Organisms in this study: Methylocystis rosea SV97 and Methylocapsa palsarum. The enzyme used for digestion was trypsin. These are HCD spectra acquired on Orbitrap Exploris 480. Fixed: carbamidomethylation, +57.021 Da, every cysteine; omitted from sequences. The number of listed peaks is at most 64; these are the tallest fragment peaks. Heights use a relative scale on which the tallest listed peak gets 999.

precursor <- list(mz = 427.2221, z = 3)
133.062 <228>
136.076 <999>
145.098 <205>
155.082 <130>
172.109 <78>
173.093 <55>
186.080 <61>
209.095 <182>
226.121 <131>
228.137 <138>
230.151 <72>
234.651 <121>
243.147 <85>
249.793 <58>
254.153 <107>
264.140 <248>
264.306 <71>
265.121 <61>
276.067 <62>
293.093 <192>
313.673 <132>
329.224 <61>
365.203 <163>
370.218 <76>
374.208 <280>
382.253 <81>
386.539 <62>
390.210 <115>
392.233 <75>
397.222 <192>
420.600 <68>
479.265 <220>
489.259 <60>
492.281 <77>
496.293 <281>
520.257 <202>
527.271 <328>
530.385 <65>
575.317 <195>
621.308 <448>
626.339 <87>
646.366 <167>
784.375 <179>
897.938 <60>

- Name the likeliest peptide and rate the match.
  * NKPGVYTKVCN (confidence 99%)

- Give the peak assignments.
  133.062 -> y1, 136.076 -> Imm-Y, 155.082 -> internal-PG, 226.121 -> b2-NH3, 230.151 -> internal-TK, 243.147 -> b2, 254.153 -> internal-PGV, 265.121 -> internal-YT, 276.067 -> y2-NH3, 293.093 -> y2, 329.224 -> internal-TKV, 397.222 -> b4, 479.265 -> b5-NH3, 496.293 -> b5, 520.257 -> y4, 621.308 -> y5, 646.366 -> internal-PGVYTK, 784.375 -> y6

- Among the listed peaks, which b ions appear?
  b2, b4 and b5.

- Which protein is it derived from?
  Serine protease 1 (PRSS1, P00760, Bos taurus), residues 224 to 234; the same sequence is also encoded elsewhere (other genes: 1).

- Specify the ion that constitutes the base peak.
  m/z 136.076 is labelled Imm-Y, which refers to the immonium ion of tyrosine.